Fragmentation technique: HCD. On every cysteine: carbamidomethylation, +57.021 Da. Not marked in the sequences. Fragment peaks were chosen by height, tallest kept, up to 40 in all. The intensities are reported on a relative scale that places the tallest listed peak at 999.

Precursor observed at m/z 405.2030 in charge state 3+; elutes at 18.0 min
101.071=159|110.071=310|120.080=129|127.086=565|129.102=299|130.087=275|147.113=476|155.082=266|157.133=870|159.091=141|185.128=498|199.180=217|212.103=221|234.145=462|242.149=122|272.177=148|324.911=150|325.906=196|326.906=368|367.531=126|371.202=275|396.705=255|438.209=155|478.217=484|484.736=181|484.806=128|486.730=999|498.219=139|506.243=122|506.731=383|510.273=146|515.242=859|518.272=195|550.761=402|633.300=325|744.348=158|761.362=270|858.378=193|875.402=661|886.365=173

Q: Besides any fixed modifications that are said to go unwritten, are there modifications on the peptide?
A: No modifications to list.

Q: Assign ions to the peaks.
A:
147.11  y1
234.15  y2
371.20  y3
518.27  y4
633.30  y5
761.36  y6
875.40  y7
486.73  y8^2
515.24  y9^2
550.76  y10^2
185.13  b2
242.15  b3
129.10  y1-H2O
130.09  y1-NH3
858.38  y7-NH3
478.22  y8-NH3^2
506.73  y9-NH3^2
157.13  a2
127.09  int GP-CO
155.08  int GP
212.10  int PN
101.07  immonium Q
110.07  immonium H
120.08  immonium F

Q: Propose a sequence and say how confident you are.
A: {"LAGPNQDFHSK": "99%"}

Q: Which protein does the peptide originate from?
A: Tensin-1 (TNS1, Q9HBL0), residues 927 to 937.

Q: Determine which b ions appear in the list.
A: b2 and b3.